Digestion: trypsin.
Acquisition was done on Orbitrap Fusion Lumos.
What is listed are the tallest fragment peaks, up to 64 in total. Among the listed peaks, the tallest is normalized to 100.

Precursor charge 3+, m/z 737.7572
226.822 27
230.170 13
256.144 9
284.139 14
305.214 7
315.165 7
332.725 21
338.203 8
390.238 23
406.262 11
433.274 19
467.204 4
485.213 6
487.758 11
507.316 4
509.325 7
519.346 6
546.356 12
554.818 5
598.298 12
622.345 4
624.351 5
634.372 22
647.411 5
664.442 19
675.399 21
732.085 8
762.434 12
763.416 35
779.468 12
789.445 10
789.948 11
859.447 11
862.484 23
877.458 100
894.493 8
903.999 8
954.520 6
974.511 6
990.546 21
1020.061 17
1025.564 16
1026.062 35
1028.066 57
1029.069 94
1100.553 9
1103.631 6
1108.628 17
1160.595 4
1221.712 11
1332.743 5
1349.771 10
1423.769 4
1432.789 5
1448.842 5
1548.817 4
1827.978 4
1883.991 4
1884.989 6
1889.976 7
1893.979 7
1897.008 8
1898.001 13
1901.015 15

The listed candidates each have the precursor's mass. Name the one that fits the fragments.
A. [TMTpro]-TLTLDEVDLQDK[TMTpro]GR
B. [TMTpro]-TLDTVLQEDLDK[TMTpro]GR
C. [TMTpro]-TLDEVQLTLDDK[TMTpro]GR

C, which is [TMTpro]-TLDEVQLTLDDK[TMTpro]GR.

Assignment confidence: 99%
Peak identities: 305.214 -> tag ion, 332.725 -> y3^2, 390.238 -> y4^2, 406.262 -> b1, 519.346 -> b2, 554.818 -> y7^2, 634.372 -> b3, 647.411 -> y3-NH3, 664.442 -> y3, 732.085 -> precursor-NH3^3, 763.416 -> b4, 779.468 -> y4, 789.445 -> y11^2, 789.948 -> y11^2 M+1, 862.484 -> b5, 894.493 -> y5, 990.546 -> b6, 1103.631 -> b7, 1108.628 -> y7, 1221.712 -> y8, 1332.743 -> y9-NH3, 1349.771 -> y9, 1432.789 -> b10, 1448.842 -> y10